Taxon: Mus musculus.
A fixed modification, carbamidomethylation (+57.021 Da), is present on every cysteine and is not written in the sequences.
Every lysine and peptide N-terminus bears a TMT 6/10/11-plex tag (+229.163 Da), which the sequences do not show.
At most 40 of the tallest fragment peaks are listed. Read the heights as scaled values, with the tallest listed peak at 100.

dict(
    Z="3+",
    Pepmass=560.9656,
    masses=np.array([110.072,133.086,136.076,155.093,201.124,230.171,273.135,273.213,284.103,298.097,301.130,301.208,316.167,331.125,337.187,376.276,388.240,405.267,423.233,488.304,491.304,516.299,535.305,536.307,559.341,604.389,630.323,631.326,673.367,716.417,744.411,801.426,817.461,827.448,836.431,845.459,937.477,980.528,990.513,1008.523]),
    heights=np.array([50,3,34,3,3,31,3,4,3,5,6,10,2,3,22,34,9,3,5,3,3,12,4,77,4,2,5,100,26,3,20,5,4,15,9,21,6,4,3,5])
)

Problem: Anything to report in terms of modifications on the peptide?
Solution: Yes, the peptide has deamidation on N4.

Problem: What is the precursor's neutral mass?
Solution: 1679.875 Da, from (m/z − 1.00728) × 3.

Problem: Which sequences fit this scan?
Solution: ASQN(deam)ITYHCK
Chance of being right: 0.98

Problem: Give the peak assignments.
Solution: 631.326: b4; 536.307: y2; 110.072: immonium H; 376.276: y1; 136.076: immonium Y; 230.171: whole tag; 673.367: y3; 337.187: y3 2+; 845.459: b6; 744.411: b5; 827.448: b6-H2O; 516.299: b3; 301.208: b1; 388.240: b2; 836.431: y4; 301.130: internal-YH; 937.477: y5; 298.097: internal-HC; 1008.523: b7; 980.528: a7; 817.461: a6; 273.213: a1; 716.417: a5; 273.135: internal-YH-CO; 331.125: internal-SQN(deam); 488.304: a3; 990.513: b7-H2O

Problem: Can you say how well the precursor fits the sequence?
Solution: The calculated m/z is 560.9642, so the error is +2.5 ppm.

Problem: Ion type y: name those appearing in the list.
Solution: y1, y2, y3, y4 and y5.

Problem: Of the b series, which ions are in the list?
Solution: b1, b2, b3, b4, b5, b6 and b7.